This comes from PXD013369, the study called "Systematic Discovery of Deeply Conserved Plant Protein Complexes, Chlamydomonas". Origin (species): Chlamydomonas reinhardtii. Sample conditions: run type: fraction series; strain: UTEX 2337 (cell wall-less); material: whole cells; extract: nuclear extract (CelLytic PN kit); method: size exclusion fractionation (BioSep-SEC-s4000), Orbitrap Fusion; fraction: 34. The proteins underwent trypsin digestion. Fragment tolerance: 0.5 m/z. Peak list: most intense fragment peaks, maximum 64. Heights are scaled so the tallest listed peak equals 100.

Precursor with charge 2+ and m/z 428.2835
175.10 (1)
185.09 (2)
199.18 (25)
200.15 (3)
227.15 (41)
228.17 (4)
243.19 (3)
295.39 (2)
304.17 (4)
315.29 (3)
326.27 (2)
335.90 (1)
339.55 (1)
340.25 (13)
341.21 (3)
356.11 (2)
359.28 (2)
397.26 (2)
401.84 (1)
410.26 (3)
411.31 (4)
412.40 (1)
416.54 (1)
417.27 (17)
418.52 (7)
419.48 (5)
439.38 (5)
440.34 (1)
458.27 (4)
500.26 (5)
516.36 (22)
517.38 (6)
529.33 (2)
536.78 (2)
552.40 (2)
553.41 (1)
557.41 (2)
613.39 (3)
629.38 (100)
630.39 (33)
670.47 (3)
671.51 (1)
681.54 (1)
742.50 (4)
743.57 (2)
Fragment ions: 175.10 (y1 +R), 304.17 (y2 +E), 417.27 (y3 +L), 516.36 (y4 +V), 629.38 (y5 +L), 315.29 (y5++), 742.50 (y6 +I), 227.15 (b2 +LI), 340.25 (b3 +L), 439.38 (b4 +V), 552.40 (b5 +L), 199.18 (a2), 411.31 (a4), 440.34 (b4 13C), 517.38 (y4 13C), 553.41 (b5 13C), 630.39 (y5 13C), 743.57 (y6 13C)
ID: LILVLER, 35%; or LLLVLER, 30%; or ILLVLER, 30%